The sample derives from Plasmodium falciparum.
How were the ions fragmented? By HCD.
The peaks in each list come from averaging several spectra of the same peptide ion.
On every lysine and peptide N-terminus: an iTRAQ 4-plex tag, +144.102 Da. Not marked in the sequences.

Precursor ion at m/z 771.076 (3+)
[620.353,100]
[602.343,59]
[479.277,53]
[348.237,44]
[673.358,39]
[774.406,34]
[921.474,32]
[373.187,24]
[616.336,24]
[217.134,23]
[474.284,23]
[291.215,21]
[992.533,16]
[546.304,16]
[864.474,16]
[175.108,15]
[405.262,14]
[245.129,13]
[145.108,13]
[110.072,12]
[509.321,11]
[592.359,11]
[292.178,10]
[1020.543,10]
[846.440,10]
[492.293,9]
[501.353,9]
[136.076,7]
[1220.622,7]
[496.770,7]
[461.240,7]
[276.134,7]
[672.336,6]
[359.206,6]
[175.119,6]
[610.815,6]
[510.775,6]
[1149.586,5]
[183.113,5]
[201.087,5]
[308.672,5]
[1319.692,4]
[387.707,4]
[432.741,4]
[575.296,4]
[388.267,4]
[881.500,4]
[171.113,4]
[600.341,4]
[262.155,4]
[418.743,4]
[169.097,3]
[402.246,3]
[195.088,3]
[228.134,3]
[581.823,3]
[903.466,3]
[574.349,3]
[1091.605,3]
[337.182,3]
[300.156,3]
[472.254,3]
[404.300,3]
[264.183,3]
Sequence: FLSQPFQVAEVFTGHMGK
Confidence: near certain, 99%
Mods: only the fixed ones
Chemical formula: C102[13C]6H163N25[15N]2O27S
Calculated mass: 2310.2074 Da
Backbone bonds with an ion: 16 of 17
Order not shown by the fragments: P5-F6
Matched peaks:
| m/z | ion |
|---|---|
| 110.07 | imm(H) |
| 145.11 | whole tag |
| 171.11 | int VA |
| 195.09 | int GH |
| 201.09 | int AE |
| 217.13 | int PF-28 |
| 228.13 | int QV |
| 245.13 | int PF |
| 264.18 | a_1 |
| 276.13 | int FQ |
| 291.22 | y_1 |
| 292.18 | b_1 |
| 300.16 | y_4-17(2+) |
| 308.67 | y_4(2+) |
| 337.18 | y_5(2+) |
| 348.24 | y_2 |
| 373.19 | int QPF |
| 387.71 | y_6(2+) |
| 405.26 | b_2 |
| 461.24 | y_7(2+) |
| 472.25 | int PFQV |
| 474.28 | b_3-18 |
| 479.28 | y_3 |
| 492.29 | b_3 |
| 510.78 | y_8(2+) |
| 575.30 | y_9(2+) |
| 592.36 | a_4 |
| 602.34 | b_4-18 |
| 610.82 | y_10(2+) |
| 616.34 | y_4 |
| 620.35 | b_4 |
| 672.34 | int PFQVAE |
| 673.36 | y_5 |
| 774.41 | y_6 |
| 846.44 | y_14(2+) |
| 864.47 | b_6 |
| 903.47 | y_7-18 |
| 921.47 | y_7 |
| 992.53 | b_7 |
| 1020.54 | y_8 |
| 1091.61 | b_8 |
| 1149.59 | y_9 |
| 1220.62 | y_10 |
| 1319.69 | y_11 |